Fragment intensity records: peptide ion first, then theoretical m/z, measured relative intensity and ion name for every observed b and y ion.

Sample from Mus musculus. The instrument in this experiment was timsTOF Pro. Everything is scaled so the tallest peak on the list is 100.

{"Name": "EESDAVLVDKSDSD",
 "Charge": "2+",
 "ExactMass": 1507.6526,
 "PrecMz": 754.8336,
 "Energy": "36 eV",
 "mz": [532.189, 551.231, 631.257, 666.258, 744.341, 765.326, 878.410, 977.479],
 "y": [50, 35, 70, 100, 10, 52, 68, 54],
 "assignment": ["b5+", "y5+", "b6+", "y6+", "b7+", "y7+", "y8+", "y9+"]}

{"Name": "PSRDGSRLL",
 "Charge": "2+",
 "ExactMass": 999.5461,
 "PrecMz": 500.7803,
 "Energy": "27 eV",
 "mz": [341.193, 456.220, 513.242, 545.341, 600.274, 660.367, 756.375, 816.469, 869.459],
 "y": [27, 64, 37, 100, 47, 35, 33, 27, 14],
 "assignment": ["b3+", "b4+", "b5+", "y5+", "b6+", "y6+", "b7+", "y7+", "b8+"]}

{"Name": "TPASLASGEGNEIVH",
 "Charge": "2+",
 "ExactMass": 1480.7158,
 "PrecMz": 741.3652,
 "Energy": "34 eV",
 "mz": [357.177, 368.229, 470.261, 497.272, 541.298, 628.330, 797.379, 814.394, 854.400, 941.432, 1012.469],
 "y": [57, 42, 25, 49, 8, 100, 34, 23, 42, 47, 34],
 "assignment": ["b4+", "y3+", "b5+", "y4+", "b6+", "b7+", "y7+", "b9+", "y8+", "y9+", "y10+"]}

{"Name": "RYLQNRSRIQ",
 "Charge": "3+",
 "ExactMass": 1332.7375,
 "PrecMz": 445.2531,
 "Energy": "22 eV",
 "mz": [320.172, 416.233, 416.262, 433.256, 459.749, 503.294, 507.794, 537.799, 561.314, 589.325, 675.357],
 "y": [21, 32, 23, 20, 36, 34, 56, 37, 20, 100, 25],
 "assignment": ["b2+", "b6++", "y3+", "b3+", "b7++", "y4+", "y8++", "b8++", "b4+", "y9++", "b5+"]}

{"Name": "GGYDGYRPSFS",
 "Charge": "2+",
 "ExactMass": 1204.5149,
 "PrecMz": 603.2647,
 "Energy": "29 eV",
 "mz": [393.140, 437.203, 450.162, 593.304, 613.225, 756.367, 769.326, 813.389, 928.416, 953.411, 1091.479, 1100.480],
 "y": [61, 28, 13, 57, 64, 100, 46, 41, 68, 25, 19, 7],
 "assignment": ["b4+", "y4+", "b5+", "y5+", "b6+", "y6+", "b7+", "y7+", "y8+", "b9+", "y9+", "b10+"]}

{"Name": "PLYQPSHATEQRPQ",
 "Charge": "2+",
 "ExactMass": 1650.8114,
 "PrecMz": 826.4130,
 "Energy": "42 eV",
 "mz": [374.207, 400.230, 502.266, 528.289, 657.331, 686.351, 758.379, 823.410, 829.416, 966.475, 1053.507],
 "y": [48, 37, 93, 32, 70, 42, 100, 18, 42, 67, 19],
 "assignment": ["b3+", "y3+", "b4+", "y4+", "y5+", "b6+", "y6+", "b7+", "y7+", "y8+", "y9+"]}